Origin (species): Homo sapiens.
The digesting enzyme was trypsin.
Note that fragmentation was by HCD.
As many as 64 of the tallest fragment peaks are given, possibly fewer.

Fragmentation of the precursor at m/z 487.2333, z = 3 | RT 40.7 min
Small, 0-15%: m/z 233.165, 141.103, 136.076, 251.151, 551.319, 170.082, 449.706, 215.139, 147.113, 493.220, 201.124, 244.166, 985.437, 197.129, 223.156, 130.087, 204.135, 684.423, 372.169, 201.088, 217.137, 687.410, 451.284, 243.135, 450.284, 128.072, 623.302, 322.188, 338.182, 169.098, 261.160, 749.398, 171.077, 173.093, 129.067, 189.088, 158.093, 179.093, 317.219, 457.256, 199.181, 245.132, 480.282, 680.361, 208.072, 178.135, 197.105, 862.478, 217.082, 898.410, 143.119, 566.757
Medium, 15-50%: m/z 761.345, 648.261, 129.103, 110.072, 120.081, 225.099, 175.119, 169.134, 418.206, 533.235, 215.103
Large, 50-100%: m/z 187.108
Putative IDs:
- N[Deamidated]VLFSHLDDNER, firm
Mods: deamidation on N1
Mass error: +2.8 ppm
Taxon: Homo sapiens
Neutral mass: 1458.678 Da
Order taken from the database: N1-V2, N10-E11
Matched peaks:
H immonium: 110.07
F immonium: 120.08
y1-NH3: 158.09
y1: 175.12
a2: 187.11
internal SH-CO: 197.11
b2: 215.10
internal HL-CO: 223.16
internal SH: 225.10
internal LF-CO: 233.17
internal HL: 251.15
internal LF: 261.16
internal SHL: 338.18
y6-H2O 2+: 372.17
y3: 418.21
y7 2+: 449.71
y8 2+: 493.22
y4: 533.24
y9 2+: 566.76
y10 2+: 623.30
y5: 648.26
y6: 761.35
y7: 898.41
y8: 985.44